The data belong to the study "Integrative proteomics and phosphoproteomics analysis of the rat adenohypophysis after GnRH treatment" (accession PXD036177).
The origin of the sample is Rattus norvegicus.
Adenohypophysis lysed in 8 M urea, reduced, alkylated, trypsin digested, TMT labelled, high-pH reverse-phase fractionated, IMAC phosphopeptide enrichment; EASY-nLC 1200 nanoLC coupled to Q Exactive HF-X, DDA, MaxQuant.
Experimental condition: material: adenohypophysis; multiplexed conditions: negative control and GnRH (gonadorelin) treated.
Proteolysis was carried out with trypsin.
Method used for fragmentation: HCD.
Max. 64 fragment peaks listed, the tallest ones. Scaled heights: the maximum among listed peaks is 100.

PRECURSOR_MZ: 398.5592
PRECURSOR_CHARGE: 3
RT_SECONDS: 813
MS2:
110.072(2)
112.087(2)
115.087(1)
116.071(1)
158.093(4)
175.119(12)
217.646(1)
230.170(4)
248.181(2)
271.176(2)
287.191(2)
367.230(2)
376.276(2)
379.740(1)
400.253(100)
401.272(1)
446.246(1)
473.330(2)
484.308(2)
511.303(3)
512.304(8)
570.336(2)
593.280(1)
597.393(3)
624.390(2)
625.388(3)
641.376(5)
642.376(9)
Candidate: [TMT6plex]-TDM[Oxidation]AGPK[TMT6plex]
Reliability: 0.90
Also possible: none
Elemental formula: C45[13C]8H90N10[15N]2O16S | Mass error: +2.5 ppm | Intensity explained: 6% | Order not shown by the fragments: T1-D2, A4-G5
Peak annotations: 376.276: y1; 473.330: y2; 446.246: b2; 593.280: b3; 230.170: intact tag